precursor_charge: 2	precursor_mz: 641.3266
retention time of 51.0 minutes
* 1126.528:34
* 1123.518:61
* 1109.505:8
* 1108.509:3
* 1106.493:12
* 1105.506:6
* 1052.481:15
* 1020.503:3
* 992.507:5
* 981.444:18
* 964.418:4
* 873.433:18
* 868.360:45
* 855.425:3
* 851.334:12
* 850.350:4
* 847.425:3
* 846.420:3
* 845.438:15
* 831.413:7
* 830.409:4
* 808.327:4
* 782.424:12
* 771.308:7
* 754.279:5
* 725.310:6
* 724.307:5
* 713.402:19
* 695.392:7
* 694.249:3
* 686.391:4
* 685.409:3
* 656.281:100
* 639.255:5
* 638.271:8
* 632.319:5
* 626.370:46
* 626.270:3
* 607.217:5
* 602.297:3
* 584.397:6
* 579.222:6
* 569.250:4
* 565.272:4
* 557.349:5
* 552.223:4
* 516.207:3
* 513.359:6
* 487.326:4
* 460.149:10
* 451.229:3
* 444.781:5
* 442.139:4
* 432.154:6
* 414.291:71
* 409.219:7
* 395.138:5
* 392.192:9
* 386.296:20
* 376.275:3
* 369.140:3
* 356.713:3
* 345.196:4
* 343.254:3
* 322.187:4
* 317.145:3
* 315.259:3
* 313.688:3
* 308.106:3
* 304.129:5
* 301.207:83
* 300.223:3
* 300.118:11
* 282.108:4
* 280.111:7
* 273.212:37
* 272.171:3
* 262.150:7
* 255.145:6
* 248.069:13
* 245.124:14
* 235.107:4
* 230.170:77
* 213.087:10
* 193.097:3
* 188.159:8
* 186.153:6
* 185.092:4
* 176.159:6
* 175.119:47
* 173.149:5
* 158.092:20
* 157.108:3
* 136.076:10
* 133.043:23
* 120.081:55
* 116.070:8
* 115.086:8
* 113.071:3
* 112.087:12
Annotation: immonium R-NH3 = 112.087, immonium F = 120.081, immonium C(cam) = 133.043, y1-H2O = 157.108, y1-NH3 = 158.092, y1 = 175.119, int(PD-CO) = 185.092, int(PD) = 213.087, intact tag = 230.170, int(FS) = 235.107, y2-NH3 = 245.124, int(SC[+57.0215]) = 248.069, y2 = 262.150, a1 = 273.212, int(C[+57.0215]F-CO) = 280.111, int(PDS-H2O) = 282.108, int(PDS) = 300.118, b1 = 301.207, int(C[+57.0215]F) = 308.106, a2 = 386.296, y3-NH3 = 392.192, int(SC[+57.0215]F) = 395.138, y3 = 409.219, b2 = 414.291, int(PDSC[+57.0215]) = 460.149, y4-NH3 = 552.223, y4 = 569.250, int(PDSC[+57.0215]F) = 607.217, b4 = 626.370, p-H2O^2 = 632.319, y5-H2O = 638.271, y5-NH3 = 639.255, y5 = 656.281, a5 = 685.409, int(PDSC[+57.0215]FS) = 694.249, b5-H2O = 695.392, b5 = 713.402, y6-NH3 = 754.279, y6 = 771.308, a6 = 845.438, y7-H2O = 850.350, y7-NH3 = 851.334, b6-H2O = 855.425, y7 = 868.360, b6 = 873.433, y8-NH3 = 964.418, y8 = 981.444, a7 = 992.507, b7 = 1020.503
Proposed peptides: {"[+229.1629]-ALPDSC[+57.0215]FSR": "secure, 99%"}
PTMs: a TMT 6/10/11-plex tag on the N-terminus and carbamidomethylation on C6
Monoisotopic mass: 1280.6386 Da
Precursor mass error: +0.0 ppm
Backbone bonds with an ion: 8 of 8
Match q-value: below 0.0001
Measured neutral mass: 1280.639 Da
Residues whose order the peaks leave open: none

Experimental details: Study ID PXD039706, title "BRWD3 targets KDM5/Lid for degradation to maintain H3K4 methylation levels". The sample was taken from Drosophila melanogaster. Sample details: material: embryos; time: 18-24 h after egg laying; extract: anti-HA immunoprecipitation; mixed conditions: BRWD3-HA IP and Oregon-R control IP, 3 replicates each. Digested with trypsin. Fragmentation: HCD; instrument: Orbitrap Fusion.